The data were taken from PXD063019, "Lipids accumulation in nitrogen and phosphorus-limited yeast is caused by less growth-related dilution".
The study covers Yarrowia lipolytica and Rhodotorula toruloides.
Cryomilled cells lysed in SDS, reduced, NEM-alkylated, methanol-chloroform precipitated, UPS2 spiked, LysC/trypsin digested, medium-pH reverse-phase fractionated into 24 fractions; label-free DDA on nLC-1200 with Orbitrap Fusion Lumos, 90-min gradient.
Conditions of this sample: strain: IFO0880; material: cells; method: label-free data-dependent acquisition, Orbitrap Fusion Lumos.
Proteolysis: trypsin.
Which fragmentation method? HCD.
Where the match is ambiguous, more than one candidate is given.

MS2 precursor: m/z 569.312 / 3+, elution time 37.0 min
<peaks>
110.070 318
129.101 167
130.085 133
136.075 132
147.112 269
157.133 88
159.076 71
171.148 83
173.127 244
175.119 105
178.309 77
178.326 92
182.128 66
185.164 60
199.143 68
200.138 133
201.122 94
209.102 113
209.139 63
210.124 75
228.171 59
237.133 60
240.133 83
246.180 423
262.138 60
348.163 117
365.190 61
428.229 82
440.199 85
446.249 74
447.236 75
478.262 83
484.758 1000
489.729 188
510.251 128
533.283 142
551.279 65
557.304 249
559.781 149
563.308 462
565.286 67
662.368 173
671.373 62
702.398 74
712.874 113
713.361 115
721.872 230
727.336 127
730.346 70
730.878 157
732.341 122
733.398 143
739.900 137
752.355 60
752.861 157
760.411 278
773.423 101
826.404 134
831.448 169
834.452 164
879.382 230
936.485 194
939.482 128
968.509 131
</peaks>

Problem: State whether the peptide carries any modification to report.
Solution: The answer is no.

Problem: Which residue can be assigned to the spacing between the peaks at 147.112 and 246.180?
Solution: The gap is 99.068, which matches valine (V), residue mass 99.068.

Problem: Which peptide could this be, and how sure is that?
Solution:
  QVHVLTGHTATISDVK 99%

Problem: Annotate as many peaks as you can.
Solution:
imm H	110.070
y1-H2O	129.101
y1-NH3	130.085
y1	147.112
a2	200.138
b2-H2O	210.124
y2-H2O	228.171
y2	246.180
b3-NH3	348.163
b3	365.190
b8-NH3²⁺	428.229
b4-H2O	446.249
b4-NH3	447.236
b9-H2O²⁺	478.262
prec-H2O³⁺	563.308
y11²⁺	565.286
y6	662.368
y13²⁺	671.373
b14-H2O²⁺	721.872
b14²⁺	730.878
y7	733.398
y14²⁺	739.900
y8	834.452

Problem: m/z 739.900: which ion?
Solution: The signal at m/z 739.900 corresponds to y14²⁺, namely the last 14 residues (HVLTGHTATISDVK), charge 2+.

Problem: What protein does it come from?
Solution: Pre-mRNA-splicing factor PRP46 (RHTO0S_04e08966g, A0A061AQC3, Rhodotorula toruloides), residues 273 to 288; the same sequence is also encoded elsewhere (other genes: 2).